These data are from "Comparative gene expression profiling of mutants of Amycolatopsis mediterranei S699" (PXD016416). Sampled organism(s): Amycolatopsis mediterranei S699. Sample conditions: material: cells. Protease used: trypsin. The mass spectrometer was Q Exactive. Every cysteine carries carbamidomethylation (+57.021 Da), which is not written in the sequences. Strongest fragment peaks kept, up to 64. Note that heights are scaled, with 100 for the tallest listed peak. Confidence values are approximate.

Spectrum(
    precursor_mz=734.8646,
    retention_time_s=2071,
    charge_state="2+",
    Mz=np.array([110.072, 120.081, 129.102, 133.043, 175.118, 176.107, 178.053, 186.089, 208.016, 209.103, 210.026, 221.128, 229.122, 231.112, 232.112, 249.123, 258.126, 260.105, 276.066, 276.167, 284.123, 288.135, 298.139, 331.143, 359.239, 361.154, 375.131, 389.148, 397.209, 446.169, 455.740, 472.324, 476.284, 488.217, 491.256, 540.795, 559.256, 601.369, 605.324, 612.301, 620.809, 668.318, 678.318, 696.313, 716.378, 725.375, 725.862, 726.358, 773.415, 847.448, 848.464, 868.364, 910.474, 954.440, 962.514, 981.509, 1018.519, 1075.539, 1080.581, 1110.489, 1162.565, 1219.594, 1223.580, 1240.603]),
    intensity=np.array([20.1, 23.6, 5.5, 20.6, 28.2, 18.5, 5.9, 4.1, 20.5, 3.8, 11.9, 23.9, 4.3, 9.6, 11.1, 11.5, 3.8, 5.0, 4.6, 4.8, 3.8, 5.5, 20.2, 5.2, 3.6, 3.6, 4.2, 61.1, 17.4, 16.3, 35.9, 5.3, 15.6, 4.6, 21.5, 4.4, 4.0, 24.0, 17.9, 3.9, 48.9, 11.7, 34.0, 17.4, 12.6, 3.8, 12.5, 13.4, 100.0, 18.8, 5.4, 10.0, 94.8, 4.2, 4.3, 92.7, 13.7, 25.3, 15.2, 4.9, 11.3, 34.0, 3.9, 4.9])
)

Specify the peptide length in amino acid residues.
Residue count: 13.

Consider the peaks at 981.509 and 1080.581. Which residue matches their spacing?
The gap amounts to 99.072; the matching residue is valine (V) at residue mass 99.068.

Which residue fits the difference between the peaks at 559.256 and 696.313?
A difference of 137.057 is observed; it matches histidine (H), residue mass 137.059.

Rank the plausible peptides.
IDCVAHGDELLAR - 99%

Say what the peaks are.
| m/z | ion |
|---|---|
| 110.072 | imm. H |
| 133.043 | imm. C(cam) |
| 175.118 | y1 |
| 209.103 | internal AH |
| 229.122 | b2 |
| 232.112 | internal CV-CO |
| 260.105 | internal CV |
| 276.066 | internal DC |
| 331.143 | internal CVA |
| 359.239 | y3 |
| 361.154 | a3 |
| 375.131 | internal DCV |
| 389.148 | b3 |
| 446.169 | internal DCVA |
| 455.740 | y8 2+ |
| 472.324 | y4 |
| 488.217 | b4 |
| 491.256 | y9 2+ |
| 540.795 | y10 2+ |
| 559.256 | b5 |
| 601.369 | y5 |
| 620.809 | y11 2+ |
| 668.318 | a6 |
| 678.318 | y12 2+ |
| 696.313 | b6 |
| 725.862 | precursor-H2O 2+ |
| 726.358 | precursor-NH3 2+ |
| 773.415 | y7 |
| 868.364 | b8 |
| 910.474 | y8 |
| 981.509 | y9 |
| 1080.581 | y10 |
| 1110.489 | b10 |
| 1223.580 | b11 |
| 1240.603 | y11 |
Another precursor seems to contribute: FTGSGGNLEETVTR/2 at m/z 734.36, with b2 249.123, y2 276.167, y4 476.284, y5 605.324, y7 847.448, y9 1018.519, y10 1075.539, y11 1162.565, y12 1219.594